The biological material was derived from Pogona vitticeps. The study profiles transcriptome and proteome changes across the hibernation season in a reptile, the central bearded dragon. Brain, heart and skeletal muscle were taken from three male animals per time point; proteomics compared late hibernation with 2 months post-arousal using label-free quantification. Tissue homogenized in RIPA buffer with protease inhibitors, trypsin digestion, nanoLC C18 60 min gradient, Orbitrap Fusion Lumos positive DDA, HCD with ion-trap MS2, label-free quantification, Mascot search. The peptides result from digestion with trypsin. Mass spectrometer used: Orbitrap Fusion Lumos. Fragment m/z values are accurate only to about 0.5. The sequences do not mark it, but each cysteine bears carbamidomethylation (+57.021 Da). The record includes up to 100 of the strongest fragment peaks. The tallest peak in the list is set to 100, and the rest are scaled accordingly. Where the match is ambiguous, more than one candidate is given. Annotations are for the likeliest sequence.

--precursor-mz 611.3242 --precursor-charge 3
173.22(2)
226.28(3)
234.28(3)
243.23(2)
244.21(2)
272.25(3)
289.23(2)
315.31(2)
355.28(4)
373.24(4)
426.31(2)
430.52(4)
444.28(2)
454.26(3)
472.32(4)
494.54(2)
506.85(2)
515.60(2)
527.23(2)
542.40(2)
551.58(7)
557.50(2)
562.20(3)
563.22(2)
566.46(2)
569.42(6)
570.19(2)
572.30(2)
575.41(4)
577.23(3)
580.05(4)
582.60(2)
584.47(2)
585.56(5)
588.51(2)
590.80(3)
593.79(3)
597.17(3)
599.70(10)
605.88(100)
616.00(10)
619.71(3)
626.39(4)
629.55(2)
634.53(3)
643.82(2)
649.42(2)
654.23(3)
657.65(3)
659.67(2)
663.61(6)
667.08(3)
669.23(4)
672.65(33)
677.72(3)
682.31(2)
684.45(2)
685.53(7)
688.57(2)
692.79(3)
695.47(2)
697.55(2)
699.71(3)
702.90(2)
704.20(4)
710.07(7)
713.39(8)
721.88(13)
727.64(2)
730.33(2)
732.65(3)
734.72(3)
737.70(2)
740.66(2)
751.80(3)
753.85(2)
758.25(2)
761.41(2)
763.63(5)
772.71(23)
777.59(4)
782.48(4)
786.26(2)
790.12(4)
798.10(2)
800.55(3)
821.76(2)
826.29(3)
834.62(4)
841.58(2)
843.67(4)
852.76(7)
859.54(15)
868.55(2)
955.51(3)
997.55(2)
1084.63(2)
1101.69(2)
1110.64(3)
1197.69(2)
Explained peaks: 234.28 (y2) | 599.70 (b10^2) | 616.00 (y11^2) | 672.65 (y12^2) | 721.88 (y13^2) | 772.71 (y14^2) | 859.54 (y8) | 1101.69 (y10)
Top candidate: QCTVLENKPKESALSK (prob. 99%)
Modifications: only the fixed ones
Elemental formula: C77H134N22O27S
Mass error: -0.1 ppm
Intensity explained: 23%
Bond coverage: 8 of 15
Protein's organism: Pogona vitticeps
Measured neutral mass: 1830.951 Da